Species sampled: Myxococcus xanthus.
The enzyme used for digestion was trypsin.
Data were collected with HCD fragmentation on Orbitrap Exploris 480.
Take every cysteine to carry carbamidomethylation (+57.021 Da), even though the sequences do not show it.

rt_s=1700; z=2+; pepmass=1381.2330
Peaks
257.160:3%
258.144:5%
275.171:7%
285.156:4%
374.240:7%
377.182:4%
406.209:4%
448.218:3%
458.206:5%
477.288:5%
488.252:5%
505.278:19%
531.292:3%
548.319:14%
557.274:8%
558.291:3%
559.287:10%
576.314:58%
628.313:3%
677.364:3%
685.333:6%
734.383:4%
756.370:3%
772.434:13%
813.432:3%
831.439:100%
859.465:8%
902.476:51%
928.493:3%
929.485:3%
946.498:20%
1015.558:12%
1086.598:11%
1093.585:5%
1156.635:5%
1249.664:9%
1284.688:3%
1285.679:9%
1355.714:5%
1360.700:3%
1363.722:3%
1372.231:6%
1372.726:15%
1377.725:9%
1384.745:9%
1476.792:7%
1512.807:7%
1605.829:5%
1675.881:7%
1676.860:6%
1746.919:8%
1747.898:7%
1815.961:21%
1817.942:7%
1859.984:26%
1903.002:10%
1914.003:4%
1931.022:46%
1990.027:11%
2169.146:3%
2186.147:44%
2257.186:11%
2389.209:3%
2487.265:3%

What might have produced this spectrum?
KYNVAPVSSPIEVQYAIAPGTAMVQK
Est. probability: 0.99

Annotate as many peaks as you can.
y2-H2O	257.160
y2-NH3	258.144
y2	275.171
NVA internal	285.156
y3	374.240
YNV internal	377.182
b3	406.209
YNVA internal	448.218
PGTAM internal	458.206
b4-NH3	488.252
b4	505.278
a5	548.319
PGTAMV internal	557.274
b5-NH3	559.287
b5	576.314
y6	677.364
y7	734.383
b7	772.434
y8-H2O	813.432
y8	831.439
b8	859.465
y9	902.476
b9-H2O	928.493
b9	946.498
y10	1015.558
y11	1086.598
b21²⁺	1093.585
b11	1156.635
y12	1249.664
b12	1285.679
y13-NH3	1360.700
p-H2O²⁺	1372.231
p-NH3²⁺	1372.726
y13	1377.725
b13	1384.745
y14	1476.792
b14	1512.807
y15	1605.829
b15	1675.881
b16	1746.919
y17	1815.961
b17	1859.984
y18	1903.002
b18-NH3	1914.003
b18	1931.022
y19	1990.027
b21	2186.147
b22	2257.186